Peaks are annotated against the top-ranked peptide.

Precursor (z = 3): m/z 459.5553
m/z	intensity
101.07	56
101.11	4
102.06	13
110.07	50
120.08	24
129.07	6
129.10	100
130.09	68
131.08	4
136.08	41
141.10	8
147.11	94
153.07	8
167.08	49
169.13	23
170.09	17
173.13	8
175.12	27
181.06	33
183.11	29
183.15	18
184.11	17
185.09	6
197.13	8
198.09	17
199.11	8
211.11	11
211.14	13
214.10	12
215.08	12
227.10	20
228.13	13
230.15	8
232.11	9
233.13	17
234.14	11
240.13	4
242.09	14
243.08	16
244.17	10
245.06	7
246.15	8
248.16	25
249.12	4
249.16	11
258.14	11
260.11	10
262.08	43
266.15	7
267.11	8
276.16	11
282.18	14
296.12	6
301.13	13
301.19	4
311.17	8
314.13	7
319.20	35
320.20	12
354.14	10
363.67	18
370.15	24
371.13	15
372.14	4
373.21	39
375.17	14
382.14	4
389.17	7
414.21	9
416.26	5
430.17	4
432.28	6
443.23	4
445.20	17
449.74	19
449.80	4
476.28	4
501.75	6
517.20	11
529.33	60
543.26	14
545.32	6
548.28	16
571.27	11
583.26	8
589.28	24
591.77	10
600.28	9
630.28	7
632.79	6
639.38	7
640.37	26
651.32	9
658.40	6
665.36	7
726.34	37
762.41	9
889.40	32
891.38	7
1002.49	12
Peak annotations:
| m/z | ion |
|---|---|
| 147.11 | y1 +K |
| 276.16 | y2 +E |
| 373.21 | y3 +P |
| 589.28 | y5 +ES |
| 726.34 | y6 +H |
| 363.67 | y6++ |
| 889.40 | y7 +Y |
| 445.20 | y7++ |
| 1002.49 | y8 +I |
| 501.75 | y8++ |
| 228.13 | b2 +LN |
| 375.17 | b3 +M[Oxidation] |
| 651.32 | b5 +IY |
| 129.10 | y1-H2O |
| 130.09 | y1-NH3 |
| 258.14 | y2-H2O |
| 571.27 | y5-H2O |
| 211.11 | b2-NH3 |
| 311.17 | b3-CH4SO |
| 296.12 | int(ESP-H2O) |
| 314.13 | int(ESP) |
| 354.14 | int(HES) |
| 414.21 | int(IYH) |
| 430.17 | int(YHE) |
| 517.20 | int(YHES) |
| 543.26 | int(IYHE) |
| 101.11 | imm. K |
| 102.06 | imm. E |
| 110.07 | imm. H |
| 136.08 | imm. Y |
Ranking:
1. LNM[Oxidation]IYHESPEK (prob. 0.99)
Mods: oxidation on M3; Elemental formula: C60H93N15O20S; Calculated mass: 1375.6442 Da; Matched intensity: 41%; Backbone bonds with an ion: 8 of 10; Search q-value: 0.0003; From protein: Serine/threonine-protein kinase PTK2/STK2 (PTK2, P47116); Organism: Saccharomyces cerevisiae; Precursor neutral mass: 1375.644 Da; Order not fixed by the main ion series: L1-N2, E7-S8

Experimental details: Sampled organism(s): Saccharomyces cerevisiae. Experimental condition: material: purified Dot1p protein (gel band). The proteins were cleaved with trypsin. Note that the instrument was Q Exactive HF.